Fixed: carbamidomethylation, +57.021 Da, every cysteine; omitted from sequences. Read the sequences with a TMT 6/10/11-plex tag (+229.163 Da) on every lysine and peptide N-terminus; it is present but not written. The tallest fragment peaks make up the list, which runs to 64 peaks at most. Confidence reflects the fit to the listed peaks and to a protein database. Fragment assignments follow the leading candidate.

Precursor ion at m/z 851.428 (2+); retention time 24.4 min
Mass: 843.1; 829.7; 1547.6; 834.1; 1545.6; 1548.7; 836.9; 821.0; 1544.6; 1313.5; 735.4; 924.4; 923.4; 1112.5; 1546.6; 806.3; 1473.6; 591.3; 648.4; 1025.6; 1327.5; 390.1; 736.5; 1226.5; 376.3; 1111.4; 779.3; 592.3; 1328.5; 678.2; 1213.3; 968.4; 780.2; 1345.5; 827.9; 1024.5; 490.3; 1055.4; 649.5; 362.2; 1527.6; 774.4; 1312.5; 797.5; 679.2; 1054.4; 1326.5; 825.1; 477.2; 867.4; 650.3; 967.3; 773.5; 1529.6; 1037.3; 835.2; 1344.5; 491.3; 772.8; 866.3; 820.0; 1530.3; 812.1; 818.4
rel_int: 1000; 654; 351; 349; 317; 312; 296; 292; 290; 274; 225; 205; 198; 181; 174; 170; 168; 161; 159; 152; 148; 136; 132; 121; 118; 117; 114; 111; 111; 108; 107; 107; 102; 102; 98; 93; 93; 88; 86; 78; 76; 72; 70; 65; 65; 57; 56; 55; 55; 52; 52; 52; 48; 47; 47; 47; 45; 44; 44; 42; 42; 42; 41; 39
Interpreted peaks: a1 (362.2); y1 (376.3); b1 (390.1); b2 (477.2); y2 (490.3); b3 or y3 (591.3); y4 (648.4); y4 iso1 (649.5); b4 (678.2); y5 (735.4); y5 iso1 (736.5); b5 (779.3); y6-H2O (818.4); b6 (866.3); y7 (923.4); b7 (967.3); y8 (1024.5); b8-NH3 (1037.3); b8 (1054.4); b9 (1111.4); y11 (1312.5); b11 (1326.5)
Sequence: CSNSTSTSGTNK
How sure: almost certain, 99%
Mods: only the fixed ones
Monoisotopic mass: 1700.8405 Da
Share of listed intensity explained: 24%
Bond coverage: 10 of 11
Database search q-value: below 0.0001
Neutral mass: 1700.841 Da

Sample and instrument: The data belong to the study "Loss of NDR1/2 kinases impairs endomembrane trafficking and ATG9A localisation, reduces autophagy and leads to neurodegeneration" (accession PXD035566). Sampled organism(s): Mus musculus. Experimental condition: strain: C57BL/6J background; material: hippocampus; time: postnatal day 20; extract: total proteome (phospho-enrichment flow-through), high-pH reversed-phase fraction; tmt mix: 5 control and 5 Ndr1/2 double knockout hippocampi; fraction: high-pH fraction 4. The enzyme used for digestion was trypsin. The peptide ions were fragmented by CID; the mass spectrometer was Orbitrap Eclipse. Fragment tolerance: 0.5 m/z.